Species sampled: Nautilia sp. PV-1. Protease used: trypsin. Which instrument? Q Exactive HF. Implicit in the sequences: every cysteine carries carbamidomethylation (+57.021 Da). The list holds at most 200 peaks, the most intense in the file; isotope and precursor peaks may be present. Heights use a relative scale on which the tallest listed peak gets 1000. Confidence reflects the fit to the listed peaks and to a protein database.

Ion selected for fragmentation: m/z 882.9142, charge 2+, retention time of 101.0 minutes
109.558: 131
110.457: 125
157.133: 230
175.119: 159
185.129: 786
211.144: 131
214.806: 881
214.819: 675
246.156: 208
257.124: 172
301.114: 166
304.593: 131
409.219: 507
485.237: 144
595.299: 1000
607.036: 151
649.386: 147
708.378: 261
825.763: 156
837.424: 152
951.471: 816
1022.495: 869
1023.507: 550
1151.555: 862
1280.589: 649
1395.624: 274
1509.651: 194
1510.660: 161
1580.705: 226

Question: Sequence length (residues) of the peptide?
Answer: A total of 15 residues.

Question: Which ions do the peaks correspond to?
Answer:
a2 157.133
y1 175.119
b2 185.129
y2 246.156
int. AAN 257.124
int. AND 301.114
y3 409.219
b5 485.237
y4 595.299
y5 708.378
y6 837.424
y7 951.471
y8 1022.495
y9 1151.555
y10 1280.589
y11 1395.624
y12 1509.651
y12 isotope 1510.660
y13 1580.705

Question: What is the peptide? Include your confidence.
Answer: IAANDEEANEIWYAR - 99%

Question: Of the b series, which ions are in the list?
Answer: b2 and b5.

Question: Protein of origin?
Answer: Glycolate oxidase subunit glcd (NAMH_0817, B9L9B2, Nautilia profundicola), residues 310 to 324.

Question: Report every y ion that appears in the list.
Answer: y1, y2, y3, y4, y5, y6, y7, y8, y9, y10, y11, y12 and y13.

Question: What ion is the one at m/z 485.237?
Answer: It is b5 at m/z 485.237: the first 5 residues (IAAND), charge 1+.